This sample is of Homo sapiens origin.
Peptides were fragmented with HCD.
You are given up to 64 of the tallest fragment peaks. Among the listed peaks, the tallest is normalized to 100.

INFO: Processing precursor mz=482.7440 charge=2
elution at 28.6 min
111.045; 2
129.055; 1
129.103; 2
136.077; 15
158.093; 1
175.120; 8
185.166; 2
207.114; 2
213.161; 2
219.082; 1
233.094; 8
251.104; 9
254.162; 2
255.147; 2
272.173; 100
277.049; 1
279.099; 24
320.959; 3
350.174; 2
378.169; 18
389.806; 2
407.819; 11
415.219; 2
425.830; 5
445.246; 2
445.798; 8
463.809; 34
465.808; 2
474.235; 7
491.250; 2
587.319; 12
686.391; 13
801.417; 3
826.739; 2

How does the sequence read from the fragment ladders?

The precursor ion at m/z 482.7440 carries charge 2+, so its neutral mass is 963.473 Da.

Reading the y ions from the C-terminus, with water plus a proton (19.018) as the start:
y1 175.120: +156.102 = R
y2 272.173: +97.053 = P
y4 474.235: +202.062 = perhaps A + M, or D + S (order unknown)
y5 587.319: +113.084 = L/I
y6 686.391: +99.072 = V
y7 801.417: +115.026 = D
Remainder from the last y ion to MH+: 163.06 = Y

The b series is read from the N-terminus and starts from a proton (1.007):
b2 279.099: +278.092 = perhaps D + Y, or F + M, or M + M(+15.99) (order unknown)
b3 378.169: +99.070 = V
b4 491.250: +113.081 = L/I

Result: YDVL<gap 202.062>PR, incomplete where a mass is shown. L is written for L/I.

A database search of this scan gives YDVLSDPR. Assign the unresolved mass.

202.062: SD, 202.059 by calculation
Its calculated mass is 963.466 Da, and the precursor gives 963.473.

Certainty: 0.99
Peak identities: y(2) = 272.173; b(2) = 279.099; b(3) = 378.169; imm. Y = 136.077; y(6) = 686.391; y(5) = 587.319; a(2) = 251.104; y(1) = 175.120; y(4) = 474.235; y(7) = 801.417; internal VL = 213.161; y(2)-NH3 = 255.147; internal VL-CO = 185.166; internal DVLS = 415.219; a(3) = 350.174; y(2)-H2O = 254.162; b(4) = 491.250; y(1)-NH3 = 158.093